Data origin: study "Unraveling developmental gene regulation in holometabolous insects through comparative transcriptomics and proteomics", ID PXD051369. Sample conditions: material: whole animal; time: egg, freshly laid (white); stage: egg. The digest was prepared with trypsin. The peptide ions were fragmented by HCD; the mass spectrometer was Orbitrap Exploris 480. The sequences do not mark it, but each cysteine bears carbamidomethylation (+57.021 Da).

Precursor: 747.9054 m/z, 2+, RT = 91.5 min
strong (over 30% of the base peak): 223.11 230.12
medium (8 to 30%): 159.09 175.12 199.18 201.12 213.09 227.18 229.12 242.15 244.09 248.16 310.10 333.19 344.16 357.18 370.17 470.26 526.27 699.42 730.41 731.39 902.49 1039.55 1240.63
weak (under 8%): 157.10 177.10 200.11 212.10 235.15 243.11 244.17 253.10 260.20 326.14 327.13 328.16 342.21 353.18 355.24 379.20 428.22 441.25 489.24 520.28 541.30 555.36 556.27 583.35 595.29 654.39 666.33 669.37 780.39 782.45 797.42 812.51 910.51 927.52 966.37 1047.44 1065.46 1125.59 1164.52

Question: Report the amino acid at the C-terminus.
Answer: N = asparagine.

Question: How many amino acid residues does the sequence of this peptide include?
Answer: Residues: 13.

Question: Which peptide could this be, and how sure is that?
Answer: ILQDIAQQLQNPN
Assignment confidence: very high

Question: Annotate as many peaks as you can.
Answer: 230.12 -> y2, 344.16 -> y3, 227.18 -> b2, 355.24 -> b3, 470.26 -> b4, 583.35 -> b5, 654.39 -> b6, 782.45 -> b7, 910.51 -> b8, 212.10 -> y2-H2O, 213.09 -> y2-NH3, 327.13 -> y3-NH3, 199.18 -> a2, 555.36 -> a5, 328.16 -> int AQQ, 357.18 -> int LQD, 428.22 -> int QDIA, 441.25 -> int IAQQ

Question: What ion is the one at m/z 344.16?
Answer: At m/z 344.16 the ion is y3, which denotes the last 3 residues (NPN), charge 1+.

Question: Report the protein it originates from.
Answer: Vitellogenin (VG, Q27309), residues 438 to 450; the same sequence is also encoded elsewhere (other genes: 1).

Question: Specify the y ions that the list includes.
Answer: y2 and y3.

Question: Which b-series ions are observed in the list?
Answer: b2, b3, b4, b5, b6, b7 and b8.